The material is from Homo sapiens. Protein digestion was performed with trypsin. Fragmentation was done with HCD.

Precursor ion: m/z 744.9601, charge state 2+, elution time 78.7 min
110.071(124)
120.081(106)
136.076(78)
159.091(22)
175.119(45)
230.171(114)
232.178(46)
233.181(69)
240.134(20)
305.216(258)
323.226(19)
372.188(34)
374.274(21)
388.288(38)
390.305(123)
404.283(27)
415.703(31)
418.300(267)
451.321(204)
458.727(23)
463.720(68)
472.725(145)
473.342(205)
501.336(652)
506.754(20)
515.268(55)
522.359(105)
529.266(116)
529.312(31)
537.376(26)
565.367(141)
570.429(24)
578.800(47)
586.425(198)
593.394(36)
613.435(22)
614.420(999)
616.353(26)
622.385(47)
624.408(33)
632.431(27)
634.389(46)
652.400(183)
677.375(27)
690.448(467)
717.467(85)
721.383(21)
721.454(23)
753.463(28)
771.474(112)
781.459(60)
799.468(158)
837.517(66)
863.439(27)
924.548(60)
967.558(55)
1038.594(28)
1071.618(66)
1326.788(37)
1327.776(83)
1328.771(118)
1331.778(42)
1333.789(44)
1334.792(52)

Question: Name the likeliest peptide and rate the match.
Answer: (+304.21)-LFSFPAAK(+304.21)
Estimated confidence: high

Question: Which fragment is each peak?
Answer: y4 at 690.448 | b1 at 418.300 | whole tag at 305.216 | y1 at 451.321 | b3 at 652.400 | b4 at 799.468 | b2 at 565.367 | a1 at 390.305 | a4 at 771.474 | imm(F) at 120.081 | y2 at 522.359 | y5 at 837.517 | y7 at 1071.618 | b4-H2O at 781.459 | y6 at 924.548 | b6 at 967.558 | b3-H2O at 634.389 | y3 at 593.394 | a3 at 624.408 | b7 at 1038.594 | a2 at 537.376 | int. PAA at 240.134

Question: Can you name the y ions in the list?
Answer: y1, y2, y3, y4, y5, y6 and y7.

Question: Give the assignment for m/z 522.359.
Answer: Peak m/z 522.359 -> y2: the last 2 residues (AK), charge 1+.